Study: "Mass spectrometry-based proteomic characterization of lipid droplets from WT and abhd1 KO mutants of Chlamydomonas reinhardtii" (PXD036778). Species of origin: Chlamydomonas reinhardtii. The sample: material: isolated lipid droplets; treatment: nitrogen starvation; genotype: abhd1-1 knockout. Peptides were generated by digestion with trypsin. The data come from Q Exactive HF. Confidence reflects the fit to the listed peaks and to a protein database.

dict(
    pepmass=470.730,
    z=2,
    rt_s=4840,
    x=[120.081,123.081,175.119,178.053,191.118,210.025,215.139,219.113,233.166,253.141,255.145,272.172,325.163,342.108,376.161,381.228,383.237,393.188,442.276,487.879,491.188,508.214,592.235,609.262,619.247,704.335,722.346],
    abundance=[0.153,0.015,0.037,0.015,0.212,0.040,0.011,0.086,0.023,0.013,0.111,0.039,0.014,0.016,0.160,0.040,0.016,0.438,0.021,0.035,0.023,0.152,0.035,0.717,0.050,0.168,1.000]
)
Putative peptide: AFLTDW[+31.9898]R (prob. 0.90)
Mods: dioxidation on W6
Explained intensity: 88%
Source protein: Uncharacterized protein (CHLRE_16g685400v5, A8ISA5)
Position in protein: 157-163
Explained peaks:
175.119	y1 +R
393.188	y2 +W[+31.9898]
508.214	y3 +D
609.262	y4 +T
722.346	y5 +L
219.113	b2 +AF
376.161	y2-NH3
491.188	y3-NH3
592.235	y4-NH3
704.335	y5-H2O
191.118	a2
215.139	int(LT)
120.081	imm. F